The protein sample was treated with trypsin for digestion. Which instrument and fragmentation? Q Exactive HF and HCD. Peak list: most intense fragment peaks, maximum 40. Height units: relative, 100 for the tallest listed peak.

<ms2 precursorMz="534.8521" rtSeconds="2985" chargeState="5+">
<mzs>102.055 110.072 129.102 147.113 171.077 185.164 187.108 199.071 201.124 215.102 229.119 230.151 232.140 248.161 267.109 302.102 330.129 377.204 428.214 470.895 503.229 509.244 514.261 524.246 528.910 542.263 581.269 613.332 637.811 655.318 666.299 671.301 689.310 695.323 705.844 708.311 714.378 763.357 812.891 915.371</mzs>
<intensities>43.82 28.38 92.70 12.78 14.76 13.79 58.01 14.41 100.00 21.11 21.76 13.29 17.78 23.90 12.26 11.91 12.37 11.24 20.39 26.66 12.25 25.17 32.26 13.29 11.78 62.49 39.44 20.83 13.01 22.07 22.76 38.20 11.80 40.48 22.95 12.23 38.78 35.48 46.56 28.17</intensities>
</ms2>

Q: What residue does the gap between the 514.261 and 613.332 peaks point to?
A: The two peaks differ by 99.071; this matches valine (V), residue mass 99.068.

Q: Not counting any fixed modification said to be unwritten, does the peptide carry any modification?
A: Yes, this peptide carries carbamidomethylation on C16.

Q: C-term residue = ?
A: Lysine, K.

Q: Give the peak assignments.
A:
147.11 y1 +K
248.16 y2 +T
377.20 y3 +E
514.26 y4 +H
613.33 y5 +V
714.38 y6 +T
655.32 y11²⁺
705.84 y12²⁺ +T
470.90 y12³⁺
763.36 y13²⁺ +D
509.24 y13³⁺
812.89 y14²⁺ +V
542.26 y14³⁺
689.31 b6
129.10 y1-H2O
230.15 y2-H2O
199.07 b2-H2O
428.21 b4-H2O
215.10 b4-NH3²⁺
671.30 b6-H2O
915.37 b8-H2O
102.06 a1
201.12 internal TV
229.12 internal DI
267.11 internal HE
110.07 imm H

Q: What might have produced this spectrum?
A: ESTKNEEDIVDTHANC[Carbamidomethyl]LTVHETK
Confidence: 99%